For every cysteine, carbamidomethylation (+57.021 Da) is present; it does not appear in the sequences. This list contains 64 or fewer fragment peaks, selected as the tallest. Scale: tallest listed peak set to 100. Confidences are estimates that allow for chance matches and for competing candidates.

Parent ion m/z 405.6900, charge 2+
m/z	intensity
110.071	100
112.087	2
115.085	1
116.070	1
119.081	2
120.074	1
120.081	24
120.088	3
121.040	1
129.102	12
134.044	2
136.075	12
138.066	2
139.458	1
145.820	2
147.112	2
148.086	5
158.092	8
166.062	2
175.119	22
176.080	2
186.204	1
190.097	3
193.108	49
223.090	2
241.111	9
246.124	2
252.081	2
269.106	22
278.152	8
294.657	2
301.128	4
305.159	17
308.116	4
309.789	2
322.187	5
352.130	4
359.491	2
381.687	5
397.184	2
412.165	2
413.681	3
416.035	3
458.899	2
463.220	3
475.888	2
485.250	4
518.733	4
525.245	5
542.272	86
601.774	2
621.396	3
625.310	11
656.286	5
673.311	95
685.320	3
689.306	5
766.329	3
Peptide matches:
#1 HMGYFR, 0.99
Monoisotopic mass: 809.3643 Da; Error: +1.4 ppm; Matched intensity: 71%; Source protein: Histone PARylation factor 1 (HPF1, Q9NWY4); Position in protein: 128-133; Organism: Homo sapiens
Peaks accounted for:
y1: 175.12
y2: 322.19
y3: 485.25
y4: 542.27
y5: 673.31
b2: 269.11
y1-NH3: 158.09
y2-NH3: 305.16
y4-NH3: 525.25
y5-NH3: 656.29
b3-H2O: 308.12
a2: 241.11
int MGY: 352.13
H immonium: 110.07
R-NH3 immonium: 112.09
F immonium: 120.08
Y immonium: 136.08

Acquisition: The material is from Homo sapiens. Acquired with HCD fragmentation.